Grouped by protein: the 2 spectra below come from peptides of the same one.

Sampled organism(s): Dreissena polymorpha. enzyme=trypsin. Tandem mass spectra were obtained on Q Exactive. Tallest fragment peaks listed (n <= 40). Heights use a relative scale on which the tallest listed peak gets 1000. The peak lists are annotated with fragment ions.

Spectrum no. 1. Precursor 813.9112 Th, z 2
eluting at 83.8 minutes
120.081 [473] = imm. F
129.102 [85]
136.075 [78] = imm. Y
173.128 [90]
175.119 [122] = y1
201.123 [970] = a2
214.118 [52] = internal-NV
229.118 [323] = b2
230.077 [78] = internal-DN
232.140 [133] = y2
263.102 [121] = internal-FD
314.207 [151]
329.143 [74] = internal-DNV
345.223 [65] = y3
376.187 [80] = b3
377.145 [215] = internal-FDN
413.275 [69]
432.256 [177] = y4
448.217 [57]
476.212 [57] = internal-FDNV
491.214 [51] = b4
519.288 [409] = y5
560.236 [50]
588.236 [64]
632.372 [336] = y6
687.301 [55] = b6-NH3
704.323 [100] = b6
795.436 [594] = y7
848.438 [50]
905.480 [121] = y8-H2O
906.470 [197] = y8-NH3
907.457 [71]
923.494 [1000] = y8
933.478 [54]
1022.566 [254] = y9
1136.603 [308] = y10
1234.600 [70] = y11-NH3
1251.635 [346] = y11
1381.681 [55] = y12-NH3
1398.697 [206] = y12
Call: DIFDNVQYLSSLGR (confidence 0.99)

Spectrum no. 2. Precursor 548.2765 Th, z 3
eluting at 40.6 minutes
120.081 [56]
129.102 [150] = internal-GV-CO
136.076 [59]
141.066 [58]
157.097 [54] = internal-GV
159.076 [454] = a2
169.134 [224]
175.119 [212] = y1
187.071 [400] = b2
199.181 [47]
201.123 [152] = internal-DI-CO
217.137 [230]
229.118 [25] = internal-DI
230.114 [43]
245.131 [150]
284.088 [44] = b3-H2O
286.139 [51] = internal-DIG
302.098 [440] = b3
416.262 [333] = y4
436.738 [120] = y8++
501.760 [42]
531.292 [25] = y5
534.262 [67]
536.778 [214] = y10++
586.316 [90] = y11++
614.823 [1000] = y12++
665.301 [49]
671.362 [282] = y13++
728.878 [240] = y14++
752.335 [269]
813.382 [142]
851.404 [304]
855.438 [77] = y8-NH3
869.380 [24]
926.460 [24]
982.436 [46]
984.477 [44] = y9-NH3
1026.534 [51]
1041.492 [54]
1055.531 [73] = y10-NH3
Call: DADIGVAEANRDAGIR (confidence 0.99)
Likely also present: LMVSMSTGNR (2+, m/z 548.27): b2 at 245.131, y5 at 534.262, y6 at 665.301, y7 at 752.335, y8 at 851.404

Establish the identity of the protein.
Band 7 domain-containing protein (DPMN_008457, A0A9D4RZP2).

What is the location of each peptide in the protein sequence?
DIFDNVQYLSSLGR (156-169), DADIGVAEANRDAGIR (178-193).

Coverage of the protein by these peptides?
7% coverage, from 30 of 425 residues.